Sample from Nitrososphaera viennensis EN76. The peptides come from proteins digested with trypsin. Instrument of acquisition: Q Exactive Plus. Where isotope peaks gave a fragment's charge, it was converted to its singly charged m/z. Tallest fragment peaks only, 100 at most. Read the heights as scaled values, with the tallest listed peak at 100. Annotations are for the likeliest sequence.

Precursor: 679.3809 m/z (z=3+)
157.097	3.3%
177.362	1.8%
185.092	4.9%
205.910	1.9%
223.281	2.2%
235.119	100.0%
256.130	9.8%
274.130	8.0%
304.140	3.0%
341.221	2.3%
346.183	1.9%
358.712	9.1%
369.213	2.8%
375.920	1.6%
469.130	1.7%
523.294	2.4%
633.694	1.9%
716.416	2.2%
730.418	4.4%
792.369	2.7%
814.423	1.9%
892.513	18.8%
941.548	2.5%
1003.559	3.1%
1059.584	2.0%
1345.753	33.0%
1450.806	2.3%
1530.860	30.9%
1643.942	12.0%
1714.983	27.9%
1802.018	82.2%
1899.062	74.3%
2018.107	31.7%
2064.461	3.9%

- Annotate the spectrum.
  y3 346.183, y6 716.416, y6^2 358.712, y9^2 523.294, y13^2 730.418, y14 1530.860, y15 1643.942, y16 1714.983, y17 1802.018, y18 1899.062, y18^3 633.694, b2 235.119, y7-17 814.423, y17-18^2 892.513, b3-18 304.140, int. PS-28 157.097, int. PS 185.092, int. PSA 256.130, int. PSAI 369.213

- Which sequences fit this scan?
  HPSAIALSTITLDRITNGR
Chance of being right: 0.99